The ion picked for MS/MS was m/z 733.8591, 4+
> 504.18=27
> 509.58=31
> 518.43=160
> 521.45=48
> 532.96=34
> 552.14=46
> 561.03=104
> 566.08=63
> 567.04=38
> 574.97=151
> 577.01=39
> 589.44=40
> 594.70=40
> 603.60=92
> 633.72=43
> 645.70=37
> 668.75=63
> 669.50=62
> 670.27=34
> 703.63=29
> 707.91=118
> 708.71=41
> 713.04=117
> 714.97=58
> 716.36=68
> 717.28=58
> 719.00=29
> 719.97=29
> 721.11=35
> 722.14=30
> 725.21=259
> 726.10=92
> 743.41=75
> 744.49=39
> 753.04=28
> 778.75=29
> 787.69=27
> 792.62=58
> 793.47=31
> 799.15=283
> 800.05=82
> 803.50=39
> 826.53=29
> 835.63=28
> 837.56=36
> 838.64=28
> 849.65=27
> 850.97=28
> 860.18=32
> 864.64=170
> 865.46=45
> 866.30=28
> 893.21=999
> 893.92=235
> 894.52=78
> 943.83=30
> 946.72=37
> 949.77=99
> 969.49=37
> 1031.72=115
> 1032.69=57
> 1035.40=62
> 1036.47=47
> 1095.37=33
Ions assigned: 518.43 b8++ | 574.97 b9++ | 603.60 b10++ | 743.41 y6 | 744.49 y6 isotope | 799.15 y13++ | 864.64 y14++ | 893.21 y15++ | 949.77 y16++ | 1031.72 b17++ | 1035.40 b8 | 1036.47 b8 isotope
Peptide candidates: {"NWQHIIDQIGMFC(+57.02)FTGLKPDQVER": 0.99}
Chemical formula: C131H198N36O37S2
Theoretical neutral mass: 2931.4160 Da
Neutral mass: 2931.407 Da
Residues the ladder does not order: N1-Q8, F12-L17, P19-R24

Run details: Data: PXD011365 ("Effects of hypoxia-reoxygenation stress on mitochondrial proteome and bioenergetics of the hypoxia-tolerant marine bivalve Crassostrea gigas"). The sample was obtained from Magallana gigas. Conditions of this sample: material: gill mitochondria; extract: phosphoprotein-enriched mitochondrial proteins. Digest: trypsin. Fragments were measured at unit resolution, so match them within 0.5 m/z.